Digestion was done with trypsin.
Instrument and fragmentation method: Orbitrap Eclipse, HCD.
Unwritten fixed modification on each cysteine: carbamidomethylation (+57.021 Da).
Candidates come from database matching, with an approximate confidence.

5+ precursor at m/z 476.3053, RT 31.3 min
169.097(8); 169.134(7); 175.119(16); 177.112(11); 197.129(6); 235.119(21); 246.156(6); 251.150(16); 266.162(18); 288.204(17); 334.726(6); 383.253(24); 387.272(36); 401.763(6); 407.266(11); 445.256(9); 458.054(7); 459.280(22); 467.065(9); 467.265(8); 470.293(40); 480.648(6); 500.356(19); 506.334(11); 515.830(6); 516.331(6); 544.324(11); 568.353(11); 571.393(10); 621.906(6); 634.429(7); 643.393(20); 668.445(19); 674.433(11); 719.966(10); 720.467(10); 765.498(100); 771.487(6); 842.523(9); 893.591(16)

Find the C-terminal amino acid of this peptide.
Arginine, symbol R.

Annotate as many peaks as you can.
175.119: y1 +R, 288.204: y2 +L, 387.272: y3 +V, 500.356: y4 +I, 571.393: y5 +A, 668.445: y6 +P, 334.726: y6²⁺, 765.498: y7 +P, 383.253: y7²⁺, 893.591: y8 +K, 515.830: y9²⁺ +H, 621.906: y11²⁺ +VL, 719.966: y13²⁺ +PV, 235.119: b2 +HP, 445.256: b4 +PL, 544.324: b5 +V, 643.393: b6 +V, 771.487: b7 +K, 470.293: b9²⁺ +PA, 568.353: b11²⁺ +PV, 674.433: b13²⁺ +VL, 516.331: a5, 169.097: int PA, 169.134: int PV-CO, 197.129: int PV, 251.150: int LH, 266.162: int HK, 407.266: int PPLV, 506.334: int PPLVV, 634.429: int PPLVVK, 720.467: y13²⁺ iso1

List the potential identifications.
HPPLVVKPAPVVLHKPPAIVLR
Confidence in the match: 99%

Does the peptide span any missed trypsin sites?
None present.

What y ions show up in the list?
y1, y2, y3, y4, y5, y6, y7, y8, y9, y11 and y13.